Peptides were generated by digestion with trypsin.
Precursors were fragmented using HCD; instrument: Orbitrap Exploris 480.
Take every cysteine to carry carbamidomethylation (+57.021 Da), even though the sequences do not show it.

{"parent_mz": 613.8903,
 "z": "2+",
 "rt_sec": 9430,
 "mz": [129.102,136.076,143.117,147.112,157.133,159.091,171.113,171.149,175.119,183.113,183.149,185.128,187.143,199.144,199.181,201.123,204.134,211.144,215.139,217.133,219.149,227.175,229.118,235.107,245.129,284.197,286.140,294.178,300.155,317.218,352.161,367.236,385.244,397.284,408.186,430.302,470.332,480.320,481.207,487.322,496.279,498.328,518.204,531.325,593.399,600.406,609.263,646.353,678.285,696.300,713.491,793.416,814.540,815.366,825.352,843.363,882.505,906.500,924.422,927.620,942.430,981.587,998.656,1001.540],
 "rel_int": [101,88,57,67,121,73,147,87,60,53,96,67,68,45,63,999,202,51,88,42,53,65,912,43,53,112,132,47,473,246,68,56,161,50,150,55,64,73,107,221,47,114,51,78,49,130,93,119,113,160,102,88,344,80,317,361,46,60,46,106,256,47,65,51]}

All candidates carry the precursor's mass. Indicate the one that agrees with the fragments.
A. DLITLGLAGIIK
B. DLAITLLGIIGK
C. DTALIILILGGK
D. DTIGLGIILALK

DLAITLLGIIGK (B). Matched b and y ions by option: 4 for A, 12 for B, 6 for C and 1 for D.

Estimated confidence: 99%
Ions assigned:
mz,ion
201.123,a2
229.118,b2
300.155,b3
814.540,y8
317.218,y3
487.322,y5
204.134,y2
385.244,int TLLG
171.113,int LG
600.406,y6
157.133,int LA-CO
284.197,int LLG
927.620,y9
713.491,y7
129.102,y1-H2O
215.139,int IT
187.143,int IT-CO
147.112,y1
185.128,int LA
998.656,y10
227.175,int LL
199.181,int LL-CO
143.117,int LG-CO
430.302,y4
496.279,b5-H2O